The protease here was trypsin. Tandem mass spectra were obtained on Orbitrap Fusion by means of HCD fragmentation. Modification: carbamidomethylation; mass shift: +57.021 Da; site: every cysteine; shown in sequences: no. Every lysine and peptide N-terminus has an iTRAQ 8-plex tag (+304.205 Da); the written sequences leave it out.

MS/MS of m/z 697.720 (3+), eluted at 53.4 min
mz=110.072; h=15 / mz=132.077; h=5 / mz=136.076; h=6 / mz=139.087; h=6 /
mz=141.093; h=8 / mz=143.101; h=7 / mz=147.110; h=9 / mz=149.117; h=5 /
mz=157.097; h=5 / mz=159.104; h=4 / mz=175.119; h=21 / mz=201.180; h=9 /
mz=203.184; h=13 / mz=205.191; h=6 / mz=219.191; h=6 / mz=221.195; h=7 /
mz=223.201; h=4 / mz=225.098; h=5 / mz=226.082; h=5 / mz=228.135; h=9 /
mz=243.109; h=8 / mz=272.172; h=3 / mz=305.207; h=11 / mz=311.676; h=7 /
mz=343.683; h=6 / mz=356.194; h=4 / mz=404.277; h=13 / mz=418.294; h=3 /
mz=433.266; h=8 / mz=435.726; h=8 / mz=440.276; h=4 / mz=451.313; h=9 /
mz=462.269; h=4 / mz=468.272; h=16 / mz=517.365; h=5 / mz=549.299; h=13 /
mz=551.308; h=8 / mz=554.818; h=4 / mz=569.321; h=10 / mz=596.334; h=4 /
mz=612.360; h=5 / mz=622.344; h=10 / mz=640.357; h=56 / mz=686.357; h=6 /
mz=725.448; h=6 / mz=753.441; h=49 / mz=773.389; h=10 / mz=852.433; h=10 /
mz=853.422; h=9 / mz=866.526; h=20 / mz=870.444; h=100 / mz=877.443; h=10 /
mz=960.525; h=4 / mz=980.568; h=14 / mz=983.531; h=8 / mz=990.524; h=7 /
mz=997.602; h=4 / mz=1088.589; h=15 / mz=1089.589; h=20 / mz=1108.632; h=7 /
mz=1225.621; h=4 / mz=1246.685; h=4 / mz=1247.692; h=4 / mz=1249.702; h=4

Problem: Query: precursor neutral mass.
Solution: 2090.138 Da; that is (m/z − 1.00728) times 3.

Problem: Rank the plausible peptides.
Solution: YTAILNQIPSHSSSIR
Estimated confidence: 99%
Lower-ranked matches: n/a

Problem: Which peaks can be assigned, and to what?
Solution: y1 at 175.119; y4 at 462.269; y5 at 549.299; y6 at 686.357; y6++ at 343.683; y7 at 773.389; y8 at 870.444; y8++ at 435.726; y9 at 983.531; y11 at 1225.621; b1 at 468.272; b2 at 569.321; b3 at 640.357; b4 at 753.441; b5 at 866.526; b6 at 980.568; b7 at 1108.632; y8-H2O at 852.433; y8-NH3 at 853.422; b2-H2O at 551.308; b3-H2O at 622.344; a1 at 440.276; a3 at 612.360; a4 at 725.448; SH internal at 225.098; LN internal at 228.135; NQ internal at 243.109; LNQ internal at 356.194; immonium H at 110.072; immonium Y at 136.076

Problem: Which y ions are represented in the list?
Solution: y1, y4, y5, y6, y7, y8, y9 and y11.